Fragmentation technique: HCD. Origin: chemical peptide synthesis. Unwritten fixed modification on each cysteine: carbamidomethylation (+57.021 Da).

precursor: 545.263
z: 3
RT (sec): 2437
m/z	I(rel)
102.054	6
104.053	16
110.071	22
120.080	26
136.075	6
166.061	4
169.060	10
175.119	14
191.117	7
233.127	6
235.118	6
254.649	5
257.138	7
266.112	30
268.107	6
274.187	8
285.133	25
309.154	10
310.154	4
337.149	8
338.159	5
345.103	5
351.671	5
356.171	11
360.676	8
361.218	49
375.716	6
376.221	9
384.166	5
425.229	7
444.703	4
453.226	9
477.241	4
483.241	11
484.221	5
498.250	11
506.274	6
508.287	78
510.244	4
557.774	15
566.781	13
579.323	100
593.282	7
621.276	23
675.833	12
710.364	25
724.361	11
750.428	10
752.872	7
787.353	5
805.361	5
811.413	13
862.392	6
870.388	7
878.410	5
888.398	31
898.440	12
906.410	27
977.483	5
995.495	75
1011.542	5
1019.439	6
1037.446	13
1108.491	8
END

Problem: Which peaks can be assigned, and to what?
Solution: a1 (102.054); M immonium (104.053); H immonium (110.071); F immonium (120.080); b2-H2O (169.060); y1 (175.119); int(HP) (235.118); y4++ (254.649); int(FH-CO) (257.138); b3-H2O (266.112); y2 (274.187); int(FH) (285.133); b4-H2O (337.149); int(AFH) (356.171); y3 (361.218); int(PAFH) (453.226); y13+++ (483.241); b5-H2O (484.221); y9++ (498.250); y4 (508.287); y10-H2O++ (557.774); y10++ (566.781); y5 (579.323); b6-H2O (621.276); y12++ (675.833); y6 (710.364); y13++ (724.361); y14++ (752.872); b8-H2O (805.361); y7 (811.413); y8 (898.440); b9-H2O (906.410); y9-H2O (977.483); y9 (995.495); b10-H2O (1037.446); b11-H2O (1108.491)

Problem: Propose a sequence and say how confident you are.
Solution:
1. EGPAFHPSTMAFSVR (prob. 99%)